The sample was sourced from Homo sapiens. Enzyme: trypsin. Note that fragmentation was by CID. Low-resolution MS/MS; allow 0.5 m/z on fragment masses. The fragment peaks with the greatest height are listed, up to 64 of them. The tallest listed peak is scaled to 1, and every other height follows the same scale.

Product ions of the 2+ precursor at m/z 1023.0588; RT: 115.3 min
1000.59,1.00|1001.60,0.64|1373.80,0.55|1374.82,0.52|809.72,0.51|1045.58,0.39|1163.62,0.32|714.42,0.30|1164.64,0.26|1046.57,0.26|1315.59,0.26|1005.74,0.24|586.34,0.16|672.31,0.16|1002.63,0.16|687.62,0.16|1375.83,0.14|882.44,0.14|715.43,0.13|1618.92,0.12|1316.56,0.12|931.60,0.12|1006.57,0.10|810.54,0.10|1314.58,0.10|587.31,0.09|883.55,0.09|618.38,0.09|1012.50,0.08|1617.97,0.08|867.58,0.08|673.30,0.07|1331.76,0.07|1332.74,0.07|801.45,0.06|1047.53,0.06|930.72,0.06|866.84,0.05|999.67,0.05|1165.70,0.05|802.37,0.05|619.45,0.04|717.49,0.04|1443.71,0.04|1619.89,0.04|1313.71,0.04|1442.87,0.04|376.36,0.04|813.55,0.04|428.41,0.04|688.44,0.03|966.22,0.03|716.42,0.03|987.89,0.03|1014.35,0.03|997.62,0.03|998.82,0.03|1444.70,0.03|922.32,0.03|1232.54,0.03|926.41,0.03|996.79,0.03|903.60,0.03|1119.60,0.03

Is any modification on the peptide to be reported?
Yes. Modification list: a TMT 6/10/11-plex tag on K16.

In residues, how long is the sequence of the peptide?
The peptide is 16 residues long.

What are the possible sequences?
{"LAQDPFPLYPGEVLEK[TMT6plex]": "high"}

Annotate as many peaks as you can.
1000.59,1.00 y7|1001.60,0.64 y7 13C|1373.80,0.55 y10|1374.82,0.52 y10 13C|809.72,0.51 y12(2+)|1045.58,0.39 b9|1163.62,0.32 y8|714.42,0.30 ?|1164.64,0.26 y8 13C|1046.57,0.26 b9 13C|1315.59,0.26 ?|1005.74,0.24 ?|586.34,0.16 ?|672.31,0.16 b6|1002.63,0.16 ?|687.62,0.16 y10(2+)|1375.83,0.14 ?|882.44,0.14 b8|715.43,0.13 ?|1618.92,0.12 ?|1316.56,0.12 ?|931.60,0.12 ?|1006.57,0.10 ?|810.54,0.10 ?|1314.58,0.10 ?|587.31,0.09 ?|883.55,0.09 b8 13C|618.38,0.09 y3|1012.50,0.08 ?|1617.97,0.08 y12|867.58,0.08 ?|673.30,0.07 b6 13C|1331.76,0.07 ?|1332.74,0.07 ?|801.45,0.06 ?|1047.53,0.06 ?|930.72,0.06 ?|866.84,0.05 ?|999.67,0.05 ?|1165.70,0.05 ?|802.37,0.05 ?|619.45,0.04 y3 13C|717.49,0.04 y4|1443.71,0.04 ?|1619.89,0.04 ?|1313.71,0.04 ?|1442.87,0.04 ?|376.36,0.04 y1|813.55,0.04 ?|428.41,0.04 ?|688.44,0.03 ?|966.22,0.03 ?|716.42,0.03 ?|987.89,0.03 ?|1014.35,0.03 ?|997.62,0.03 ?|998.82,0.03 ?|1444.70,0.03 ?|922.32,0.03 ?|1232.54,0.03 ?|926.41,0.03 ?|996.79,0.03 ?|903.60,0.03 y6|1119.60,0.03 ?

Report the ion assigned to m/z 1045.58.
For m/z 1045.58, the assignment is b9: the first 9 residues (LAQDPFPLY), charge 1+.

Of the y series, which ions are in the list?
y1, y3, y4, y6, y7, y8, y10 and y12.